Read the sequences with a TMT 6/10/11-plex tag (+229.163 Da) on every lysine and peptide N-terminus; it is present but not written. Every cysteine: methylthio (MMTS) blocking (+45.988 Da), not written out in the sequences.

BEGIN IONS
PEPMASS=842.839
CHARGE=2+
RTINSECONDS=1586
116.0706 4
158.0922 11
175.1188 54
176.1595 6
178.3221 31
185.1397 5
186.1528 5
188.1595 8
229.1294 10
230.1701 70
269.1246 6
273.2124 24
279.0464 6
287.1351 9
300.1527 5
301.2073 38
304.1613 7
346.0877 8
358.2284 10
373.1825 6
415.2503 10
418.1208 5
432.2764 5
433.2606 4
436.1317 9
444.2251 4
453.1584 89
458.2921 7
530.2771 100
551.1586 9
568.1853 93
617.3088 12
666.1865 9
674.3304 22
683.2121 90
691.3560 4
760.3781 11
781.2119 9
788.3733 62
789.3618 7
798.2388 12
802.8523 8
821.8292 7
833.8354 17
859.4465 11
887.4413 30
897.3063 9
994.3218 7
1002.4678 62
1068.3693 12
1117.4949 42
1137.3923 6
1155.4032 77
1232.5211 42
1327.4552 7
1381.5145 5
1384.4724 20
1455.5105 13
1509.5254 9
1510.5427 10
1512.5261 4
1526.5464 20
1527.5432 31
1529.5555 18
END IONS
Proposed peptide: AGGDSGNVDDDCER
P(correct): 0.99
Not ruled out: nothing close
Modified residues: only the fixed ones
Formula: C60[13C]4H102N19[15N]O29S2
Calculated monoisotopic mass: 1683.6668 Da
Explained intensity: 82%
Bonds covered: 13 of 13
From protein: Ubiquitin carboxyl-terminal hydrolase 47 (Usp47, Q8BY87)
Position in protein: 845-858
Taxon: Mus musculus
Labelled peaks:
mz,ion
175.1188,y1+ +R
304.1613,y2+ +E
453.1584,y3+ +C
568.1853,y4+ +D
683.2121,y5+ +D
798.2388,y6+ +D
897.3063,y7+ +V
1068.3693,y9+ +GN
1155.4032,y10+ +S
1327.4552,y12+ +GD
1384.4724,y13+ +G
301.2073,b1+ +A
358.2284,b2+ +G
415.2503,b3+ +G
530.2771,b4+ +D
617.3088,b5+ +S
674.3304,b6+ +G
788.3733,b7+ +N
887.4413,b8+ +V
1002.4678,b9+ +D
1117.4949,b10+ +D
1232.5211,b11+ +D
1381.5145,b12+ +C
158.0922,y1-NH3+
287.1351,y2-NH3+
436.1317,y3-NH3+
551.1586,y4-NH3+
666.1865,y5-NH3+
781.2119,y6-NH3+
994.3218,y8-NH3+
1137.3923,y10-H2O+
273.2124,a1+
760.3781,a7+
859.4465,a8+
833.8354,precursor-H2O++
279.0464,CE internal
346.0877,DDD internal
230.1701,intact tag

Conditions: The biological material was derived from Mus musculus. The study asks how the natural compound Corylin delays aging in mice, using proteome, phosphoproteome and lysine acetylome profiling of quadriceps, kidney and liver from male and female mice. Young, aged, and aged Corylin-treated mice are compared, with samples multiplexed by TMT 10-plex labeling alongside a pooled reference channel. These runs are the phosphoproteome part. Recorded for this sample: strain: C57BL/6J; material: quadriceps muscle; extract: TiO2 phosphopeptide enrichment (acetyl-lysine flow-through); sex: male; mixed groups: young, aged, aged + Corylin, pooled reference. Enzyme used for proteolysis: trypsin. These spectra were measured on Orbitrap Fusion Lumos.